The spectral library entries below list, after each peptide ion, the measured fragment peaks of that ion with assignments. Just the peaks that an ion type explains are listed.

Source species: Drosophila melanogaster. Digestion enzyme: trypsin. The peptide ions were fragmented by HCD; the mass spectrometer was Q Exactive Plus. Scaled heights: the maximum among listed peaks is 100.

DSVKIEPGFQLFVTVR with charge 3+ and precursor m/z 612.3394
[175.1191,62] "y1"
[375.2352,30] "y3"
[474.3045,54] "y4"
[621.3729,100] "y5"
[672.3575,29] "b6"
[734.4553,61] "y6"
[826.4312,54] "b8"
[862.5157,21] "y7"
[973.5015,25] "b9"
Est. probability: 99%

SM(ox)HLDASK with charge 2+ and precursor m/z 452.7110
[84.0814,44] "imm(K-NH3)"
[86.0971,100] "imm(L/I)"
[110.0718,14] "imm(H)"
[129.1025,72] "y1-H2O"
[130.0864,23] "y1-NH3"
[147.1129,38] "y1"
[171.0763,12] "b2-CH4SO"
[234.1447,8] "y2"
[305.1822,10] "y3"
[335.6797,32] "y6++"
[420.2082,15] "y4"
[420.7139,38] "precursor-CH4SO++"
[533.2928,12] "y5"
[670.3497,23] "y6"
Est. probability: 90%

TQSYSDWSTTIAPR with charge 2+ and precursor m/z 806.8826
[136.0759,18] "imm(Y)"
[175.1193,16] "y1"
[202.1185,7] "a2"
[212.1032,12] "b2-H2O"
[213.0872,6] "b2-NH3"
[230.1137,86] "b2"
[272.1718,32] "y2"
[299.1352,21] "b3-H2O"
[317.1456,27] "b3"
[343.2090,49] "y3"
[456.2938,9] "y4"
[462.1990,8] "b4-H2O"
[557.3405,12] "y5"
[658.3891,18] "y6"
[692.3275,38] "y12++"
[745.4205,41] "y7"
[931.4996,42] "y8"
[1046.5266,26] "y9"
[1133.5590,59] "y10"
[1296.6216,31] "y11"
[1365.6445,7] "y12-H2O"
[1383.6552,100] "y12"
Est. probability: 99%

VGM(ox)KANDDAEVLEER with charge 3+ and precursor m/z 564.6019
[129.1024,66] "a2"
[175.1191,57] "y1"
[201.0867,11] "AE internal"
[213.1596,12] "VL internal"
[304.1618,32] "y2"
[424.1846,32] "b8++"
[433.2048,47] "y3"
[524.2252,14] "b10++"
[546.2890,100] "y4"
[645.3568,99] "y5"
[774.4005,46] "y6"
[796.8650,19] "y14++"
[845.4365,20] "y7"
[847.3601,11] "b8"
[918.4009,23] "b9"
[1047.4393,26] "b10"
Est. probability: 99%